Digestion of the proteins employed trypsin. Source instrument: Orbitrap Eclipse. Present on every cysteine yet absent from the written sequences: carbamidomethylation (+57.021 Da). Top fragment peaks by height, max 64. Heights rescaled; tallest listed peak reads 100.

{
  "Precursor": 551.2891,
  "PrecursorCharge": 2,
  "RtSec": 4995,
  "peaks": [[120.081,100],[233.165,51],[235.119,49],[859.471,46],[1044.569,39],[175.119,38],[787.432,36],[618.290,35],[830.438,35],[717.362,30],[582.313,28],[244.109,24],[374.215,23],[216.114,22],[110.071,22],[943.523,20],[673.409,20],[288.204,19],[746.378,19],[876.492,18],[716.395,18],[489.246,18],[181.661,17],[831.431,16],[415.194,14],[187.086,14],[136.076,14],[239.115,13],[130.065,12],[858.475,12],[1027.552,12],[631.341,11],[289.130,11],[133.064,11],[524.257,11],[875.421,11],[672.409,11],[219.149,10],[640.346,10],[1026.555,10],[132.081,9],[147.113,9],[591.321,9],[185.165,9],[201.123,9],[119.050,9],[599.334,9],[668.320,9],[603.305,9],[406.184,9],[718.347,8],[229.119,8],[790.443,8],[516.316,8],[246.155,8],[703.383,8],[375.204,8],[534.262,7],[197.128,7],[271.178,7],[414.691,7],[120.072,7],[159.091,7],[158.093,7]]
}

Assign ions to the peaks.
158.09: y1-NH3; 159.09: Imm-W; 175.12: y1; 216.11: a2; 244.11: b2; 271.18: y2-NH3; 288.20: y2; 516.32: y4; 672.41: y6; 787.43: y7; 858.48: y8; 1026.56: y9-H2O; 1027.55: y9-H2O+i

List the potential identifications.
GWADGVVELR
Certainty: 99%
Probable co-eluting peptide: FIDPHTILVEDQAR [z=3] - 246.16: y2; 374.22: y3; 489.25: y4; 618.29: y5; 830.44: y7; 943.52: y8; 1044.57: y9